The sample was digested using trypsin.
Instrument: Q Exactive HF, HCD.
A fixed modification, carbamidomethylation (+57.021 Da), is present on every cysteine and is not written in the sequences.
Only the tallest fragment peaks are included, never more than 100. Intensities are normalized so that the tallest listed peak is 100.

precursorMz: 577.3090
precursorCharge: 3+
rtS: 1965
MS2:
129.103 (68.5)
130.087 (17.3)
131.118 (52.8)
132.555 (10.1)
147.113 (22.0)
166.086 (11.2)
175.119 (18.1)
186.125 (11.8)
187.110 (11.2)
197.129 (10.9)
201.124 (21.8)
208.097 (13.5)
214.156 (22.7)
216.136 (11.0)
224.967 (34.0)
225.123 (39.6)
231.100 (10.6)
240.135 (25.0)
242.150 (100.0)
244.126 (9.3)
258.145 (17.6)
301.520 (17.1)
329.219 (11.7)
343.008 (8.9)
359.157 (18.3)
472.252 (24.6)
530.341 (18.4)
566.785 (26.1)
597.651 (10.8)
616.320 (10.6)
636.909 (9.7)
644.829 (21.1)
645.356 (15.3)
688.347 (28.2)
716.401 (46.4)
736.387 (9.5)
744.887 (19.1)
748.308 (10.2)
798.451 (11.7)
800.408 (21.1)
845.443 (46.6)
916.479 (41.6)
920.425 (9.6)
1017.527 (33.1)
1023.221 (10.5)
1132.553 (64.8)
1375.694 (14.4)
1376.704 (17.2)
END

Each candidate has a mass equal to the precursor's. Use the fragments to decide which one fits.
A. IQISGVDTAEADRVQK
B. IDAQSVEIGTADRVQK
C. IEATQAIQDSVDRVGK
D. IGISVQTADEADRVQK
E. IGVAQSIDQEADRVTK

Answer: A

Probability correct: 99%
Annotated peaks: y1+ (147.113), y4+ (530.341), y5+ (645.356), y6+ (716.401), y7+ (845.443), y8+ (916.479), y9+ (1017.527), y10+ (1132.553), y10++ (566.785), y11++ (616.320), y12++ (644.829), y13+ (1375.694), y13++ (688.347), y14++ (744.887), b2+ (242.150), y1-H2O+ (129.103), y1-NH3+ (130.087), y2-NH3+ (258.145), y14-NH3++ (736.387), y15-NH3++ (800.408), b2-NH3+ (225.123), a2+ (214.156), internal IS (201.124), internal SGVD (359.157), y13+ M+1 (1376.704)